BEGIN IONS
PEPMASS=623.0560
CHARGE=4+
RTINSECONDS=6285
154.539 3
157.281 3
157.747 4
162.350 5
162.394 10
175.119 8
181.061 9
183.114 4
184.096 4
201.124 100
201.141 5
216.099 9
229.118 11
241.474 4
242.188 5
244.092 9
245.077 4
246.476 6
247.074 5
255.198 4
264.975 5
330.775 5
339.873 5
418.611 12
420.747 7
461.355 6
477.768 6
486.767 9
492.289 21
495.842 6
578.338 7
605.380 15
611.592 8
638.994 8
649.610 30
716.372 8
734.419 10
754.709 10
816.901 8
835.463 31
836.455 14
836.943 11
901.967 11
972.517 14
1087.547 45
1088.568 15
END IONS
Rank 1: DLSQDQMDEVLKN(deam)HTEIVFAR
Estimated confidence: 0.80
Alternative assignments: none
Observed mass: 2488.195 Da
Fragment annotation:
* 175.119 = y1+
* 492.289 = y4+
* 605.380 = y5+
* 734.419 = y6+
* 835.463 = y7+
* 972.517 = y8+
* 486.767 = y8++
* 1087.547 = y9+
* 836.455 = y14++
* 901.967 = y15++
* 229.118 = b2+
* 477.768 = y8-H2O++
* 201.124 = a2+
* 216.099 = int SQ
* 242.188 = int LK
* 244.092 = int QD
* 245.077 = int DE
* 247.074 = int MD

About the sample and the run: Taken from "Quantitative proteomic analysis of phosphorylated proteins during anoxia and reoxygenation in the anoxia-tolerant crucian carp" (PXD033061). Species: Carassius carassius. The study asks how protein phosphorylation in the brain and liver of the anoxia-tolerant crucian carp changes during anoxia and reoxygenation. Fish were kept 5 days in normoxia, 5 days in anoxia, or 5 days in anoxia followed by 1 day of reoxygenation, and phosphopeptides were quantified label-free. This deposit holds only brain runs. The sample: material: brain; extract: phosphopeptides (TiO2 enrichment). Proteins were proteolysed with trypsin. The instrument in this experiment was Q Exactive.